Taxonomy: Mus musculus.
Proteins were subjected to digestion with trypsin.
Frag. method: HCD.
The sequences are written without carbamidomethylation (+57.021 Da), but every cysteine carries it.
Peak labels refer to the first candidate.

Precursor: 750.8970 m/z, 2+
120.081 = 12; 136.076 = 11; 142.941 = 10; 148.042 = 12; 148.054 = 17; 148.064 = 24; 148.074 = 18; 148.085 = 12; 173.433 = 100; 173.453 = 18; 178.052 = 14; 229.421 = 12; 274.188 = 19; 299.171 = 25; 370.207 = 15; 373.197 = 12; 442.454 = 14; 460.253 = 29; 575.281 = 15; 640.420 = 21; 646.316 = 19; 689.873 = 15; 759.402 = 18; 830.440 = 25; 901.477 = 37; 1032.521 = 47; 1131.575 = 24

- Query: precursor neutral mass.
  1499.779 Da, from (m/z − 1.00728) × 2.

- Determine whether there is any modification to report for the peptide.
  Yes. What should be reported: deamidation on N11.

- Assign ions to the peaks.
  274.188 is y2 +VR, 460.253 is y4 +GE, 575.281 is y5 +N(deam), 646.316 is y6 +A, 759.402 is y7 +L, 830.440 is y8 +A, 901.477 is y9 +A, 1032.521 is y10 +M, 1131.575 is y11 +V, 299.171 is b3 +GLQ, 370.207 is b4 +A

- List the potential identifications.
    GLQAVMAALAN(deam)GEVR, very high, 99%

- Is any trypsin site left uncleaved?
  Missed sites: 0.

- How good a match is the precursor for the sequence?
  The m/z calculates to 750.8956, so the error is +1.9 ppm.

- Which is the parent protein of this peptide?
  BBSome complex member BBS1 (Bbs1, Q3V3N7), residues 342 to 356.